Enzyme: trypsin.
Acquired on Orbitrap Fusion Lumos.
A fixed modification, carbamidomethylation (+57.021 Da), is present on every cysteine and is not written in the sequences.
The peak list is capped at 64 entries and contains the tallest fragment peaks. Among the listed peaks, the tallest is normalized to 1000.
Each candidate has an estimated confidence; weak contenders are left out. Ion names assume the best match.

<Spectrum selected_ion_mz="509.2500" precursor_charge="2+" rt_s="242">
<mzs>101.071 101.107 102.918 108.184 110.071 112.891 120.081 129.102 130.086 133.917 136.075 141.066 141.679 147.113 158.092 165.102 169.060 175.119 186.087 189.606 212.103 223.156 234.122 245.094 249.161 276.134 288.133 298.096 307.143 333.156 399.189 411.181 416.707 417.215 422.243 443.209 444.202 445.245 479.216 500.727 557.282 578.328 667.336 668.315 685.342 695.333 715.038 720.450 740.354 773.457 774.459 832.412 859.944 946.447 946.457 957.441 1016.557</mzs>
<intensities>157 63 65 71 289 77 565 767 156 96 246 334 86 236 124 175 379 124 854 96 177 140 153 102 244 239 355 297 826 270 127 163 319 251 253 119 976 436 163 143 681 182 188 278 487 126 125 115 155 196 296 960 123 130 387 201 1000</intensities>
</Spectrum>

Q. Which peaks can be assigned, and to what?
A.
| m/z | ion |
|---|---|
| 147.113 | y1+ |
| 307.143 | y2+ |
| 444.202 | y3+ |
| 557.282 | y4+ |
| 685.342 | y5+ |
| 832.412 | y6+ |
| 416.707 | y6++ |
| 946.457 | y7+ |
| 186.087 | b2+ |
| 333.156 | b3+ |
| 129.102 | y1-H2O+ |
| 130.086 | y1-NH3+ |
| 668.315 | y5-NH3+ |
| 169.060 | b2-NH3+ |
| 443.209 | b4-H2O+ |
| 158.092 | a2+ |
| 276.134 | int. FQ |
| 298.096 | int. HC |
| 411.181 | int. LHC |
| 101.071 | imm. Q |
| 101.107 | imm. K |
| 110.071 | imm. H |
| 120.081 | imm. F |

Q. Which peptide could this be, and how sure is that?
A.
1) ANFQLHCK, 99%